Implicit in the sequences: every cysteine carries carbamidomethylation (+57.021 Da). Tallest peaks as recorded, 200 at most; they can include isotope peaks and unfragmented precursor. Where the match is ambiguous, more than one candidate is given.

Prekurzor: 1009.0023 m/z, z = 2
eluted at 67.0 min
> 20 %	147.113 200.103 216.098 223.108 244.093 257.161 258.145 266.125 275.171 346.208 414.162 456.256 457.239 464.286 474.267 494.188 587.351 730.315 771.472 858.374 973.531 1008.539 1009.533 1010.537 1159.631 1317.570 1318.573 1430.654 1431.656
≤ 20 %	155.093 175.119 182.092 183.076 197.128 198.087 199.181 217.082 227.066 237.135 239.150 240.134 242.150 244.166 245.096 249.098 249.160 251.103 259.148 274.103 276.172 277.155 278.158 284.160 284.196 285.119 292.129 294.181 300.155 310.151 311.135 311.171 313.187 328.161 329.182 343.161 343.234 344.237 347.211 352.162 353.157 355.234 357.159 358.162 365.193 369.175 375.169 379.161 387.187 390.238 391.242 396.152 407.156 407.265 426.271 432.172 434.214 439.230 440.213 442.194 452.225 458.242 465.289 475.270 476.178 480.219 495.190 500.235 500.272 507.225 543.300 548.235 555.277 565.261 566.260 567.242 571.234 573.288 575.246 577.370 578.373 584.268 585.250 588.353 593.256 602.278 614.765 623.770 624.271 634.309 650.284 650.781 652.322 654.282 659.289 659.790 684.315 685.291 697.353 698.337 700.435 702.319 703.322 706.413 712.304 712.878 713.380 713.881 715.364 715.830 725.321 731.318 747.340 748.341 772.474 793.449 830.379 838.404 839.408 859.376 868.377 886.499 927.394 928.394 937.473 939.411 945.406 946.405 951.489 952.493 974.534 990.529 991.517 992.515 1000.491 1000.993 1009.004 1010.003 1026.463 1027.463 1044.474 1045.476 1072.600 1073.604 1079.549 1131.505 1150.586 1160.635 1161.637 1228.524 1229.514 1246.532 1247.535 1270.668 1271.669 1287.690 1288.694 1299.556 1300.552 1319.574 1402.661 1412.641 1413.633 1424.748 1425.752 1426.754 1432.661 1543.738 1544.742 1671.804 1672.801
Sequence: SYQDVHQSVSDALIQAQK
Confidence: 0.99
Alternatives: none close
Chemical formula: C86H137N25O31
Monoisotopic mass: 2015.9912 Da
Explained intensity: 65%
Backbone bonds with an ion: 16 of 17
Fragment matches:
y1: 147.113
QS-H2O internal: 198.087
QA internal: 200.103
QS internal: 216.098
a2: 223.108
VH internal: 237.135
IQ internal: 242.150
QD internal: 244.093
QD internal+i: 245.096
b2: 251.103
y2-H2O: 257.161
y2-NH3: 258.145
y2-NH3+i: 259.148
HQ internal: 266.125
SDA internal: 274.103
y2: 275.171
y2+i: 276.172
YQ internal: 292.129
DAL internal: 300.155
IQA internal: 313.187
QAQ internal: 328.161
y3-NH3: 329.182
QDV internal: 343.161
y3: 346.208
y3+i: 347.211
DVH internal: 352.162
HQS internal: 353.157
LIQ internal: 355.234
VHQ internal: 365.193
b3: 379.161
SDAL internal: 387.187
YQD internal: 407.156
ALIQ internal: 426.271
VHQS internal: 452.225
y4-H2O: 456.256
y4-NH3: 457.239
y4-NH3+i: 458.242
y4: 474.267
y4+i: 475.270
b4-H2O: 476.178
QDVH internal: 480.219
b4: 494.188
b4+i: 495.190
a5: 565.261
a5+i: 566.260
b5-H2O: 575.246
y5: 587.351
y5+i: 588.353
b5: 593.256
b11-H2O²⁺: 614.765
b11²⁺: 623.770
b11²⁺+i: 624.271
b12-H2O²⁺: 650.284
b12-H2O²⁺+i: 650.781
b12²⁺: 659.289
b12²⁺+i: 659.790
y6: 700.435
a6: 702.319
a6+i: 703.322
b6-H2O: 712.304
y13²⁺: 712.878
y13²⁺+i: 713.380
y13²⁺+2i: 713.881
b13²⁺: 715.830
b6: 730.315
b6+i: 731.318
y7: 771.472
y7+i: 772.474
a7: 830.379
b7: 858.374
b7+i: 859.376
y8: 886.499
b8-H2O: 927.394
b8-H2O+i: 928.394
b8: 945.406
b8+i: 946.405
y9: 973.531
y9+i: 974.534
precursor-NH3²⁺: 1000.491
precursor-NH3²⁺+i: 1000.993
precursor²⁺: 1009.004
b9-H2O: 1026.463
b9-H2O+i: 1027.463
b9: 1044.474
b9+i: 1045.476
y10: 1072.600
y10+i: 1073.604
b10: 1131.505
y11: 1159.631
y11+i: 1160.635
y11+2i: 1161.637
b11-H2O: 1228.524
b11: 1246.532
b11+i: 1247.535
y12-NH3: 1270.668
y12-NH3+i: 1271.669
y12: 1287.690
y12+i: 1288.694
b12-H2O: 1299.556
b12-NH3: 1300.552
b12: 1317.570
b12+i: 1318.573
b12+2i: 1319.574
a13: 1402.661
b13-H2O: 1412.641
b13-NH3: 1413.633
y13: 1424.748
y13+i: 1425.752
y13+2i: 1426.754
b13: 1430.654
b13+i: 1431.656
b13+2i: 1432.661
b14: 1543.738
b14+i: 1544.742
b15: 1671.804
b15+i: 1672.801

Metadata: The analysed material came from Staphylococcus aureus. The sample: strain: SA191REV (sequence type 239); material: cells; medium: LB. The protease used was trypsin. The experiment used Q Exactive HF as its mass spectrometer.